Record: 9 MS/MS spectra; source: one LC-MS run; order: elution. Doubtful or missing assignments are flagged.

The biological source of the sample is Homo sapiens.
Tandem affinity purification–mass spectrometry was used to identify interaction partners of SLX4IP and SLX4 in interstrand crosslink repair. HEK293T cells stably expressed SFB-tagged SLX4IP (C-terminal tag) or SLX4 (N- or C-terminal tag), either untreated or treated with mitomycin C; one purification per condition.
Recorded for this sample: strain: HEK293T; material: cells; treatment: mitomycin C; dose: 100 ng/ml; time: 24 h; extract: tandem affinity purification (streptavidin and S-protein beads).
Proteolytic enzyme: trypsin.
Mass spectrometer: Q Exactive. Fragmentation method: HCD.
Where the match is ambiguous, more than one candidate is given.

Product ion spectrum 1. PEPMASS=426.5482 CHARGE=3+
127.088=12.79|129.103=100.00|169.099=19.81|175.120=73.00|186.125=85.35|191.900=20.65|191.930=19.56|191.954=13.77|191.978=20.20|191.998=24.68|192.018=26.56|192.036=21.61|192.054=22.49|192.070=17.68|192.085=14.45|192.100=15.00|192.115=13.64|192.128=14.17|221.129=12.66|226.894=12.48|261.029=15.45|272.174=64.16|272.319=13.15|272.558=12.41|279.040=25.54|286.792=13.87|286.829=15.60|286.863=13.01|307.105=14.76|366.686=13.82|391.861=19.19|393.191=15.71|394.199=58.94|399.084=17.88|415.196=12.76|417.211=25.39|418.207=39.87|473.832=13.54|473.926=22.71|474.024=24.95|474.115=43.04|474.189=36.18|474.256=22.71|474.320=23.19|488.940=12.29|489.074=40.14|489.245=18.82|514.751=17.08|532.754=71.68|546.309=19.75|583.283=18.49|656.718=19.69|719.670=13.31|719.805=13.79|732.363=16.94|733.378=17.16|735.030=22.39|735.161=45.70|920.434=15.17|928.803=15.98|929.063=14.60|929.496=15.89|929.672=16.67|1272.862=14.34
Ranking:
* NVGSSTGEKNER: 99%
Modifications: none; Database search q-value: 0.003; Protein: NAD-dependent protein deacetylase sirtuin-1 (SIRT1, Q96EB6); Protein's organism: Homo sapiens
Labelled peaks: 175.12 y1 | 186.13 a2 | 366.69 y6++ | 417.21 y7++ | 418.21 y3 | 532.75 y10++ | 546.31 y4 | 732.36 y6 | 920.43 y8

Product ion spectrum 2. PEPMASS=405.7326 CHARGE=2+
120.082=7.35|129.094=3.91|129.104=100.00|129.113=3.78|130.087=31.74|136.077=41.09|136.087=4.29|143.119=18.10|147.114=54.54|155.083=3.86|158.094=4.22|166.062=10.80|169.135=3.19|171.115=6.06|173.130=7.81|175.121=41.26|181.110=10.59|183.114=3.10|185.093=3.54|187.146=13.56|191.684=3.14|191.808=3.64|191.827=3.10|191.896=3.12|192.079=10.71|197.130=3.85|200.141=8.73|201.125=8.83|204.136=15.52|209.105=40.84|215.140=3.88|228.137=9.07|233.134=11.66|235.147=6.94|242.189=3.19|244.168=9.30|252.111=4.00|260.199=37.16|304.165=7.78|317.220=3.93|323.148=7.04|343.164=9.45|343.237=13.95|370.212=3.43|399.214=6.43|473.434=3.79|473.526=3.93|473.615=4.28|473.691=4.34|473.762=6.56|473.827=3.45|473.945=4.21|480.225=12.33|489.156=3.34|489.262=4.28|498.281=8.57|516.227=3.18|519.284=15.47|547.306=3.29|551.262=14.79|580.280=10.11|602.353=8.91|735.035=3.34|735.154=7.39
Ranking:
* AHNIDLK: 95%
Modifications: none; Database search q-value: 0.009; Protein: Regulator of telomere elongation helicase 1 (RTEL1, Q9NZ71); Protein's organism: Homo sapiens
Labelled peaks: 129.10 y1-H2O | 130.09 y1-NH3 | 147.11 y1 | 181.11 a2 | 209.11 b2 | 242.19 y2-H2O | 260.20 y2 | 323.15 b3 | 343.16 int(NID) | 370.21 y6++ | 480.23 int(HNID) | 551.26 b5 | 602.35 y5

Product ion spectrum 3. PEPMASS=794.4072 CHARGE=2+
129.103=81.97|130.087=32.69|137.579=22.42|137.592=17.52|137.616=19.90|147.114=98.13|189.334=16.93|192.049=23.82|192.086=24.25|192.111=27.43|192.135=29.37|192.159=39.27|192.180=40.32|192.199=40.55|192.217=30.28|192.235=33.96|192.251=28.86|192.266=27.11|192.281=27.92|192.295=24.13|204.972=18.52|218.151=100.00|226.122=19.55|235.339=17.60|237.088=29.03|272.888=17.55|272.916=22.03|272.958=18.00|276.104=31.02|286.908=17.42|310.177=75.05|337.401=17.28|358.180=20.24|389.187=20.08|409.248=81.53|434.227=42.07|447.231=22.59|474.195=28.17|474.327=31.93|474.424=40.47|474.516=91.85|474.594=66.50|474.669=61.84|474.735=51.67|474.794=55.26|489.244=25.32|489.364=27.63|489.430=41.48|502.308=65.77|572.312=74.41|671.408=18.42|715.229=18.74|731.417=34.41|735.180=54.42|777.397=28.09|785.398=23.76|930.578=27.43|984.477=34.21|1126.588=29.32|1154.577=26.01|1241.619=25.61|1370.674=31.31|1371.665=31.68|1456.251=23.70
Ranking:
* ATAPSVRGEDAVSEAK: 90%
Modifications: none; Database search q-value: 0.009; Protein: Regulator of telomere elongation helicase 1 (RTEL1, Q9NZ71); Protein's organism: Homo sapiens
Labelled peaks: 129.10 y1-H2O | 130.09 y1-NH3 | 147.11 y1 | 218.15 y2 | 226.12 b3-H2O | 434.23 y4 | 785.40 prec-H2O++ | 984.48 b10 | 1126.59 a12 | 1154.58 b12 | 1241.62 b13

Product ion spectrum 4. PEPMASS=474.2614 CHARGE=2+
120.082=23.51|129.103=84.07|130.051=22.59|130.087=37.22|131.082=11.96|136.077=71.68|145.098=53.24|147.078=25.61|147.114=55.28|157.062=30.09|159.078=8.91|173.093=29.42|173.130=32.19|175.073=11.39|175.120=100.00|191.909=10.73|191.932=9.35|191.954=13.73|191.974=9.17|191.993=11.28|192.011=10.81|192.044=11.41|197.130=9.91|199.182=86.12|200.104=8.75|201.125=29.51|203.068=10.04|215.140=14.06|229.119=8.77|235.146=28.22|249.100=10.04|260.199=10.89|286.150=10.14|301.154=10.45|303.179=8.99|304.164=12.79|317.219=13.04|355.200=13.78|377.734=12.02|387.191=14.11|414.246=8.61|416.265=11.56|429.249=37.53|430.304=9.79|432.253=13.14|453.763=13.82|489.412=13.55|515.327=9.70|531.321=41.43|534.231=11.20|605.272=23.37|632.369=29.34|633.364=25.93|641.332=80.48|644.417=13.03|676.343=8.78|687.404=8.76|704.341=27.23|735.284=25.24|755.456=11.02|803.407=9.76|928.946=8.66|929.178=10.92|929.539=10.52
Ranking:
* SDLTVDAVK: 90%
Modifications: none; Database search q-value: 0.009; Protein: RRP12-like protein (RRP12, Q5JTH9); Protein's organism: Homo sapiens
Labelled peaks: 129.10 y1-H2O | 130.09 y1-NH3 | 147.11 y1 | 175.07 a2 | 203.07 b2 | 317.22 y3 | 414.25 y4-H2O | 432.25 y4 | 531.32 y5 | 632.37 y6

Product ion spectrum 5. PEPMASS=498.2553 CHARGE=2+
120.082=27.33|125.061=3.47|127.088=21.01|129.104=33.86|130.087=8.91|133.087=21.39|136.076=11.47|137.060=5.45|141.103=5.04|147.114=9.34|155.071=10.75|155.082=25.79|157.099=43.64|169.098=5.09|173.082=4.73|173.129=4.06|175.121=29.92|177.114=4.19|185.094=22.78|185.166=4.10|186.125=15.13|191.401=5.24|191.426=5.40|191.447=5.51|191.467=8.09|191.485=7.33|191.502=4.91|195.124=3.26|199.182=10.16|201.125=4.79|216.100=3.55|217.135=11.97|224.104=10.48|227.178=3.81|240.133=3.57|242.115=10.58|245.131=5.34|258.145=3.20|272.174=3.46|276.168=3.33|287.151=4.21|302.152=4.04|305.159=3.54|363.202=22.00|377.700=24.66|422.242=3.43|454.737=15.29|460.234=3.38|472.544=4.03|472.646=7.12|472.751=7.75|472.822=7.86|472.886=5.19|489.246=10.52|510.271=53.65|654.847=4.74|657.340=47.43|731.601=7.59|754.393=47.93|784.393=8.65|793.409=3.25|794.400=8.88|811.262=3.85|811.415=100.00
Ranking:
* SPGPFFSTR: 99%
Modifications: none; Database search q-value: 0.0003; Protein: Regulator of telomere elongation helicase 1 (RTEL1, Q9NZ71); Protein's organism: Homo sapiens
Labelled peaks: 120.08 F immonium | 127.09 int(PG-CO) | 155.08 int(PG) | 157.10 a2 | 175.12 y1 | 185.09 b2 | 217.14 int(PF-CO) | 224.10 b3-H2O | 242.12 b3 | 245.13 int(PF) | 276.17 y2 | 302.15 int(GPF) | 363.20 y3 | 377.70 y6++ | 454.74 y8++ | 489.25 prec-H2O++ | 510.27 y4 | 657.34 y5 | 754.39 y6 | 793.41 y7-H2O | 811.42 y7

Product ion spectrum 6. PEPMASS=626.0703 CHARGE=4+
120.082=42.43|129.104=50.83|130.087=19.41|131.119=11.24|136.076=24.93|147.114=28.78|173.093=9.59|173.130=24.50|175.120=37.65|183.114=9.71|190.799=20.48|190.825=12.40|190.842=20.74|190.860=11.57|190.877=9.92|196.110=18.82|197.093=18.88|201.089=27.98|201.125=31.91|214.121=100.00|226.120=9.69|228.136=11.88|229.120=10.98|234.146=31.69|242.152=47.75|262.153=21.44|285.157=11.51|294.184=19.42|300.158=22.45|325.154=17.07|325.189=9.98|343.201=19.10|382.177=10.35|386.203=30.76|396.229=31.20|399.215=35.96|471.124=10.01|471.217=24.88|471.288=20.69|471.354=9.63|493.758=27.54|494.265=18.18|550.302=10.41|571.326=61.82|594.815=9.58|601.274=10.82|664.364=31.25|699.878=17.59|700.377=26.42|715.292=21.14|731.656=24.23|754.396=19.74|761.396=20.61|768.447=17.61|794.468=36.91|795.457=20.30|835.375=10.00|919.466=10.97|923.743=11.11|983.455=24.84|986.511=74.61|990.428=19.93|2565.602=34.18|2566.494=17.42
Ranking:
* M(ox)KPGATGESDLAEVLPQHKFDSK: 90%
Modifications: oxidation on M1; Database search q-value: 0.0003; Protein: Acyl-CoA dehydrogenase family member 11 (ACAD11, Q709F0); Protein's organism: Homo sapiens
Labelled peaks: 120.08 F immonium | 129.10 y1-H2O | 130.09 y1-NH3 | 147.11 y1 | 226.12 int(PGA) | 234.15 y2 | 300.16 int(DLA) | 493.76 y8++ | 550.30 y9++ | 664.36 y11++ | 699.88 y12++ | 700.38 y12++ isotope | 761.40 y6 | 986.51 y8 | 990.43 b10

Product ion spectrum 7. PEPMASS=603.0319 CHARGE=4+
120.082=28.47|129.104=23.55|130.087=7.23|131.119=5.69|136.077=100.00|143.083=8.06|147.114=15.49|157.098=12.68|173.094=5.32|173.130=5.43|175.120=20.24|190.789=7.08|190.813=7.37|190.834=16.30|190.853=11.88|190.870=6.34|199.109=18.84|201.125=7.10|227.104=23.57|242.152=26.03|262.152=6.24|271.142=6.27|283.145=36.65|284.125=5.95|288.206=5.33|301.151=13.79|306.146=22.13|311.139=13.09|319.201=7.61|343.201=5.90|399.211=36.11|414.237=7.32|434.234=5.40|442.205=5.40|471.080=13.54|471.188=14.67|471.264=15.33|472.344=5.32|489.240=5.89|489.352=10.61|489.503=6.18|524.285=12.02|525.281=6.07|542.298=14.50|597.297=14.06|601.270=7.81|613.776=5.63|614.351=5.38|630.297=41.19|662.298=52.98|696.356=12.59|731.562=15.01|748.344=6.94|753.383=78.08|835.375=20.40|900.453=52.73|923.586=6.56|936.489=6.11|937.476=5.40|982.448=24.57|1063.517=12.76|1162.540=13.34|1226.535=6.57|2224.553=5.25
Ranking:
* LQTAQPEGSSSPPM(ox)FSFSDHSR: 99%
Modifications: oxidation on M14; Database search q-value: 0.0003; Protein: Structure-specific endonuclease subunit SLX4 (SLX4, Q8IY92); Protein's organism: Homo sapiens
Labelled peaks: 120.08 F immonium | 175.12 y1 | 242.15 b2 | 262.15 y2 | 284.13 int(PEG) | 301.15 int(QTA) | 343.20 b3 | 399.21 y3 | 414.24 b4 | 524.29 b5-H2O | 542.30 b5 | 601.27 y5 | 613.78 y10++ | 630.30 y11-CH4SO++ | 662.30 y11++ | 748.34 y6 | 835.38 y7 | 982.45 y8 | 1162.54 y10-CH4SO | 1226.54 y10

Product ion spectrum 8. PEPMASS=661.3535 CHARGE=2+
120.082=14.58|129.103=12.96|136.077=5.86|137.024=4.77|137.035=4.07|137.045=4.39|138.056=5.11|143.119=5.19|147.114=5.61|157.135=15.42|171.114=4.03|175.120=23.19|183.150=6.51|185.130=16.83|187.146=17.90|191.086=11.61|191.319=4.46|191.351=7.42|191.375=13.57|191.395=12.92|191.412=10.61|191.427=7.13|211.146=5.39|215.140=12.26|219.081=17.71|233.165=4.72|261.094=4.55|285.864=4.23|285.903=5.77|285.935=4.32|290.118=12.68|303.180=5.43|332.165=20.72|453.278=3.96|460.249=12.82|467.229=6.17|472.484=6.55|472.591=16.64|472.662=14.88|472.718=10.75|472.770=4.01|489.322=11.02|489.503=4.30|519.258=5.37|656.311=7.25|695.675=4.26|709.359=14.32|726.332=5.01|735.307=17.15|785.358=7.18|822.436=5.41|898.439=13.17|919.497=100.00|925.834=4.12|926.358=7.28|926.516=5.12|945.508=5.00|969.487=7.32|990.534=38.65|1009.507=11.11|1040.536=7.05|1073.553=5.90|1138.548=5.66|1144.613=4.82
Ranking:
* IAM(ox)APLLEYER: 99%
Modifications: oxidation on M3; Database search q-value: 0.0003; Protein: DNA repair endonuclease XPF (ERCC4, Q92889); Protein's organism: Homo sapiens
Labelled peaks: 136.08 Y immonium | 157.14 a2 | 175.12 y1 | 185.13 b2 | 290.12 int(AM(ox)A) | 332.17 b3 | 453.28 int(PLLE) | 460.25 y7++ | 467.23 y3 | 709.36 y5 | 822.44 y6 | 919.50 y7 | 990.53 y8 | 1144.61 y10-CH4SO

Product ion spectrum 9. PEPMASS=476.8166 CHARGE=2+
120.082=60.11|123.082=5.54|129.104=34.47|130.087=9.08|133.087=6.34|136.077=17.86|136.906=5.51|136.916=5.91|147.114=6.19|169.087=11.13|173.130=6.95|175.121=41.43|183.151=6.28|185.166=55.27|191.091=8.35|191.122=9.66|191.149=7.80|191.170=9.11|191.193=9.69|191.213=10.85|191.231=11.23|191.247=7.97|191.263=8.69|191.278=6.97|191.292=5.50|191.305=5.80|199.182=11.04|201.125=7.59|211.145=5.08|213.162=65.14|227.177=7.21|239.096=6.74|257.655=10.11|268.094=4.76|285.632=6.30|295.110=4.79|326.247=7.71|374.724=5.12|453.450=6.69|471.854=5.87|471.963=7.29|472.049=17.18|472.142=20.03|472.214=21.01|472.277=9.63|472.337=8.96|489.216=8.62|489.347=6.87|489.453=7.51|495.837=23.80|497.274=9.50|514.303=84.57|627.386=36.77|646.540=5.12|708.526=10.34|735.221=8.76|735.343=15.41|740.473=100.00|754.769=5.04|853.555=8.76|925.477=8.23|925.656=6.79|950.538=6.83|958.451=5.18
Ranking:
* VLLLPLER: 80%
* other: 20%
Labelled peaks: 175.12 y1 | 183.15 int(LP-CO) | 185.17 a2 | 199.18 int(LL-CO) | 211.15 int(LP) | 213.16 b2 | 227.18 int(LL) | 257.66 y4++ | 326.25 b3 | 497.27 y4-NH3 | 514.30 y4 | 627.39 y5 | 740.47 y6 | 853.56 y7